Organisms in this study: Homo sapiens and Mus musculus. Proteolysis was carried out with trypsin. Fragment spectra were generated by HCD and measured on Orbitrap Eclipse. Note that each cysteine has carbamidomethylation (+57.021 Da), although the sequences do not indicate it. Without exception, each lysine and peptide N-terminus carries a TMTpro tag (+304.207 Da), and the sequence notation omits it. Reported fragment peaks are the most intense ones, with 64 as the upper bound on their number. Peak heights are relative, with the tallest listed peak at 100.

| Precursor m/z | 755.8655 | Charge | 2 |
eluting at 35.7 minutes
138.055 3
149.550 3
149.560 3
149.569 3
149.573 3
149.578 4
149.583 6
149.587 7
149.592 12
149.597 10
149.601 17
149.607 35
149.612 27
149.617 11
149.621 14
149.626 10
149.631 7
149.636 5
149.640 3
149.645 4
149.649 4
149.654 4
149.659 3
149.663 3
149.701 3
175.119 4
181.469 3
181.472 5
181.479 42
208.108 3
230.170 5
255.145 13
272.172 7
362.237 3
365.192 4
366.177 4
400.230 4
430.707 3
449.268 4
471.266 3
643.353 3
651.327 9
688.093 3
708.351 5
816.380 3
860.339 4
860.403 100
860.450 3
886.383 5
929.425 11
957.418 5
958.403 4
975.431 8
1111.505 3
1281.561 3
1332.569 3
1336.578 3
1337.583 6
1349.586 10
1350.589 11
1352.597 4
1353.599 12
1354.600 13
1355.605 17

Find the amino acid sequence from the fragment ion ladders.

The precursor is at m/z 755.8655, its charge is 2+, and its neutral mass is 1509.716 Da.

Reading from the C-terminal end, the y series starts at water plus a proton (19.018):
y1 175.119: +156.101 = R
y2 272.172: +97.053 = P
y3 400.230: +128.058 = Q
y4 471.266: +71.036 = A
y6 643.353: +172.087 = a gap (could be A + T, in either order)
y8 860.403: +217.050 = a gap (could be C(+57.02) + G, in either order)
y9 975.431: +115.028 = tentatively D
Beyond the last y ion, up to the whole peptide (MH+): 535.29 = a gap (could be A + C(+57.02), after taking off the terminal +304.21, in either order)

b-ion ladder, read starting at the N-terminus, from a single proton (1.007):
b1 362.237: +361.230 = G with the terminal +304.21
b2 449.268: +87.031 = S
b4 651.327: +202.059 = a gap (could be A + M, or D + S, in either order)
b5 708.351: +57.024 = G
b? 1111.505: +403.154 = an open gap
From the last b ion to the whole peptide (MH+ - H2O): 381.21 = an open gap

The complement of y 975.431 lies 87.03 from b 449.268: S
The complement of y 643.353 lies 160.03 from b 708.351: C(+57.02)

Reading, N- to C-terminus: GSS[115.028 Da]GC[172.087 Da]AQPR (unresolved stretches are given as masses).

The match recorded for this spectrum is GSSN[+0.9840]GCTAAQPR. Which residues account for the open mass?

Gap 115.028 -> N[+0.9840] (115.027)
Gap 172.087 -> TA (172.085)
Total: 1509.717 Da calculated, 1509.716 Da from the precursor.

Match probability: 99%
Assignments: y(1) (175.12); y(2) (272.17); y(3) (400.23); y(4) (471.27); y(6) (643.35); y(8) (860.40); y(8)(2+) (430.71); y(9) (975.43); b(1) (362.24); b(2) (449.27); b(4) (651.33); b(5) (708.35); b(9) (1111.51); y(2)-NH3 (255.15); y(9)-H2O (957.42); y(9)-NH3 (958.40)